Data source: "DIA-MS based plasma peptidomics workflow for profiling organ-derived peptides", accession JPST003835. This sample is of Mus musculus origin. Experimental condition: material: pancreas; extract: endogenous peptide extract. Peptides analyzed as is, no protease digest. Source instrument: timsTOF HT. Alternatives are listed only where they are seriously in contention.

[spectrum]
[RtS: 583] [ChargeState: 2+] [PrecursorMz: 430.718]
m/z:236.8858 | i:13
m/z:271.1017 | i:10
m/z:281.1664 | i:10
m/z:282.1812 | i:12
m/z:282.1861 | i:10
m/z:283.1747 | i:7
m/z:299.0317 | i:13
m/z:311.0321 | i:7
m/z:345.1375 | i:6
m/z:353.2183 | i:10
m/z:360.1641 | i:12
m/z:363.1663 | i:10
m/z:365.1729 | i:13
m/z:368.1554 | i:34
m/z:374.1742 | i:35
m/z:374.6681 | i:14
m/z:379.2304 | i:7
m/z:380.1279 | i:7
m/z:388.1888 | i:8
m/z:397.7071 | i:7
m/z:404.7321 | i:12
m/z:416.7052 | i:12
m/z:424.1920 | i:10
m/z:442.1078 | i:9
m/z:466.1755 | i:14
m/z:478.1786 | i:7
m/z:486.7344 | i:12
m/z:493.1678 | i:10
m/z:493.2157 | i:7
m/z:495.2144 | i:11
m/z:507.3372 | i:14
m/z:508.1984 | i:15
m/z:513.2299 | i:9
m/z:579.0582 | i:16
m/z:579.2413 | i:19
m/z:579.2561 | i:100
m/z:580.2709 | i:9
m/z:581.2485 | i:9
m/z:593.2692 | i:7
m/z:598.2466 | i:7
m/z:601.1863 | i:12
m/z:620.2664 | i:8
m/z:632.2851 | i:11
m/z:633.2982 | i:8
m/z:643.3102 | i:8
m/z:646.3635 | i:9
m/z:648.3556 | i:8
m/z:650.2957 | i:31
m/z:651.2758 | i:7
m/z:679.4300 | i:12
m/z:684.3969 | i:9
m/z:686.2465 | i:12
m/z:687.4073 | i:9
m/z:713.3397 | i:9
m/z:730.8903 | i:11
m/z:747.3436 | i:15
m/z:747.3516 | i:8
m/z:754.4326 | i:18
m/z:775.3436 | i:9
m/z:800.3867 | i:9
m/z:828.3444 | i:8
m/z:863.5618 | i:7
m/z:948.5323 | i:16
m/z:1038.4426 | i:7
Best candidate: LPAPNPDH
Probability correct: 98%
Intensity explained: 33%
Bond coverage: 6 of 7
Organism: Mus musculus
Fragment ions:
| m/z | ion |
|---|---|
| 579.2561 | y5 |
| 374.1742 | y7^2+ |
| 368.1554 | y3 |
| 650.2957 | y6 |
| 747.3436 | y7 |
| 365.1729 | y7-18^2+ |
| 282.1812 | b3 |
| 632.2851 | y6-18 |
| 271.1017 | y2 |
| 379.2304 | b4 |